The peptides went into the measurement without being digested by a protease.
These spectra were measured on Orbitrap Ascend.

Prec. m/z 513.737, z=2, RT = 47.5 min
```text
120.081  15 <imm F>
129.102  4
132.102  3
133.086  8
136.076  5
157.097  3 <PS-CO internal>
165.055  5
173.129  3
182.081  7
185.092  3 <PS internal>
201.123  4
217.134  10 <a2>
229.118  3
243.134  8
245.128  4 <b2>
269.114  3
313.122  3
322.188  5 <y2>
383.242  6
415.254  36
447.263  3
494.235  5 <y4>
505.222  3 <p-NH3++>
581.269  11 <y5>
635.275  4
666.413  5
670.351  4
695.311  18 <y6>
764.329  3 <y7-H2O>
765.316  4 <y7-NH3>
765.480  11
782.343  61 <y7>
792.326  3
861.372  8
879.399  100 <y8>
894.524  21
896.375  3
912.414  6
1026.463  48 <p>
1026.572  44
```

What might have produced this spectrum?
FPSNSGDRF
Estimated confidence: 0.99
Competing matches: none

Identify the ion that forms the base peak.
That's y8 at m/z 879.399, in other words the last 8 residues (PSNSGDRF), charge 1+.

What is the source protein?
Solute carrier family 35 member F5 (SLC35F5, Q8WV83), residues 288 to 296.

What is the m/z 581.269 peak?
That's y5 at m/z 581.269, in other words the last 5 residues (SGDRF), charge 1+.